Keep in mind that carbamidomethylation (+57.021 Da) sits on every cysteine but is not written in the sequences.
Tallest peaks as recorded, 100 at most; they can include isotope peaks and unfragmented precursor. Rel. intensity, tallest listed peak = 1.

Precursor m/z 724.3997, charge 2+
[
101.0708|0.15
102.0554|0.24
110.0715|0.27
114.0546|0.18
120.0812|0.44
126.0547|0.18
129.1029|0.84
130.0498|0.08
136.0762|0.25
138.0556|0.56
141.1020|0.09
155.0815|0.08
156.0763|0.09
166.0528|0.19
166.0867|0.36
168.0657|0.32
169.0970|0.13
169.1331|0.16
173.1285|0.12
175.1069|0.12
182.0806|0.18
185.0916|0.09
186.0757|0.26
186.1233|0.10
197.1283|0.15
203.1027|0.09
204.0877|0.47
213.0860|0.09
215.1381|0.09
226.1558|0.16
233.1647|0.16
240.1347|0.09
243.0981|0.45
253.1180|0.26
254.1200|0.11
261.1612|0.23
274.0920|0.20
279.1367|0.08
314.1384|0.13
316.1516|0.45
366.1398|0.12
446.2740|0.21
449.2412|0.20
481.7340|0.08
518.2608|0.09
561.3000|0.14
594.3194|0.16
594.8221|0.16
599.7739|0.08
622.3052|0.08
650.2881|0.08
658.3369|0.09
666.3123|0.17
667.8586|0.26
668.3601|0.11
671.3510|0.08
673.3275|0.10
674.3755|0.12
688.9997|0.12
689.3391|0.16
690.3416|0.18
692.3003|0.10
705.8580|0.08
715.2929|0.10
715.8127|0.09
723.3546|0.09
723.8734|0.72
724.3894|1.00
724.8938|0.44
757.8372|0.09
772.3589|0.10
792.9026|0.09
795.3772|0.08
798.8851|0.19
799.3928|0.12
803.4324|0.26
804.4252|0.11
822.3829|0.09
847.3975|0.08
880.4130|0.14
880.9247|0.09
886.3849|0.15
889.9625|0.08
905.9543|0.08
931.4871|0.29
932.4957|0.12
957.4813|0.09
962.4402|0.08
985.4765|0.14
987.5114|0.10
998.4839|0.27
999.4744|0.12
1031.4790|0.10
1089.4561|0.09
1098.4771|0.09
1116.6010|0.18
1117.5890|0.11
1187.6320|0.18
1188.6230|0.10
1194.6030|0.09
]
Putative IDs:
  IFAGKQLEDGRTL: confident, 99%
Molecular formula: C64H106N18O20; Explained intensity: 20%; Order not fixed by the main ion series: G4-K5, G10-L13
Peak identities: imm. F at 120.0812; y8 at 931.4871; y7 at 803.4324; y12++ at 667.8586; imm. E at 102.0554; b2 at 261.1612; y4 at 446.2740; y6 at 690.3416; y10 at 1116.6010; y11 at 1187.6320; y11++ at 594.3194; y11++ 13C at 594.8221; a2 at 233.1647; imm. Q at 101.0708; y5 at 561.3000; y8 13C at 932.4957; y12++ 13C at 668.3601; y2-H2O at 215.1381

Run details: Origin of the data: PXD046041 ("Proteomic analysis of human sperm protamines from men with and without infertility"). The sample is from Homo sapiens. Conditions of this sample: material: sperm; extract: acid-extracted protamines, gel bands of protamine 1 and 2. The protease used was chymotrypsin. MS instrument: Orbitrap Fusion Lumos.